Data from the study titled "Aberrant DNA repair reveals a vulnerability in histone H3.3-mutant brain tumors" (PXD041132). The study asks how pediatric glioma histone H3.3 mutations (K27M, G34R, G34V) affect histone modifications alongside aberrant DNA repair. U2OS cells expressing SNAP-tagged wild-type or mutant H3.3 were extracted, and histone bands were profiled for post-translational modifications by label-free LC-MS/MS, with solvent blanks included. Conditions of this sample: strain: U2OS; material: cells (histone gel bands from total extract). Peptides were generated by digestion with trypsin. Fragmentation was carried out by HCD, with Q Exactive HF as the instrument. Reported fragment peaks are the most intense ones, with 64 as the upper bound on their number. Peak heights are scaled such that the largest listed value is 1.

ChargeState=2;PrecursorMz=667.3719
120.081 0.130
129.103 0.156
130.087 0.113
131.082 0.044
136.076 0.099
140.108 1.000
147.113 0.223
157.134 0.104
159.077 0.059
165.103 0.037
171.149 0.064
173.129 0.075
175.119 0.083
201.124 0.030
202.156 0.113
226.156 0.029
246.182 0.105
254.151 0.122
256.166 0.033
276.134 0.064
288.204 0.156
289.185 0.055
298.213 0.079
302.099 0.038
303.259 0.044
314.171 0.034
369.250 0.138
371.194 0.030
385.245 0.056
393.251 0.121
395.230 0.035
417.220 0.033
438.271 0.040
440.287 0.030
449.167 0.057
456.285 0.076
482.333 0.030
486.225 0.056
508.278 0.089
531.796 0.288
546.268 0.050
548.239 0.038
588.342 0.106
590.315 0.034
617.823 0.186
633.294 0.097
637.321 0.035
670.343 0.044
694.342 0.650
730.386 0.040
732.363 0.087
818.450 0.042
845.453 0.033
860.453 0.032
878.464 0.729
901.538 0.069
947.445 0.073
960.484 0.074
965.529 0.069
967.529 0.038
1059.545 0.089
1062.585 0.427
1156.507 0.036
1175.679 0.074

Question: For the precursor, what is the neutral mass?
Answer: Computed: 1332.729 Da. Method: (m/z − 1.00728) × 2.

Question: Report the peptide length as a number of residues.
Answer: Its length is 11 residues.

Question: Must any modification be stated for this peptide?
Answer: Yes. Present: propionylation on K4 and propionylation on K5.

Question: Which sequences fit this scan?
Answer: ASIK[Propionyl]K[Propionyl]GEDFVK (90%)

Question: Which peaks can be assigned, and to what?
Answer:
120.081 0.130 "imm(F)"
129.103 0.156 "y1-H2O"
130.087 0.113 "y1-NH3"
131.082 0.044 "a2"
136.076 0.099 "none"
140.108 1.000 "none"
147.113 0.223 "y1"
157.134 0.104 "none"
159.077 0.059 "b2"
165.103 0.037 "none"
171.149 0.064 "none"
173.129 0.075 "internal SI-CO"
175.119 0.083 "none"
201.124 0.030 "internal SI"
202.156 0.113 "none"
226.156 0.029 "none"
246.182 0.105 "y2"
254.151 0.122 "b3-H2O"
256.166 0.033 "none"
276.134 0.064 "none"
288.204 0.156 "none"
289.185 0.055 "none"
298.213 0.079 "internal IK[Propionyl]"
302.099 0.038 "internal GED"
303.259 0.044 "none"
314.171 0.034 "none"
369.250 0.138 "internal K[Propionyl]K[Propionyl]"
371.194 0.030 "internal K[Propionyl]GE"
385.245 0.056 "internal SIK[Propionyl]"
393.251 0.121 "y3"
395.230 0.035 "none"
417.220 0.033 "none"
438.271 0.040 "b4-H2O"
440.287 0.030 "none"
449.167 0.057 "internal GEDF"
456.285 0.076 "b4"
482.333 0.030 "internal IK[Propionyl]K[Propionyl]"
486.225 0.056 "internal K[Propionyl]GED"
508.278 0.089 "y4"
531.796 0.288 "y8++"
546.268 0.050 "none"
548.239 0.038 "none"
588.342 0.106 "y9++"
590.315 0.034 "none"
617.823 0.186 "none"
633.294 0.097 "none"
637.321 0.035 "y5"
670.343 0.044 "none"
694.342 0.650 "y6"
730.386 0.040 "none"
732.363 0.087 "none"
818.450 0.042 "none"
845.453 0.033 "none"
860.453 0.032 "y7-H2O"
878.464 0.729 "y7"
901.538 0.069 "none"
947.445 0.073 "none"
960.484 0.074 "none"
965.529 0.069 "none"
967.529 0.038 "none"
1059.545 0.089 "none"
1062.585 0.427 "y8"
1156.507 0.036 "none"
1175.679 0.074 "y9"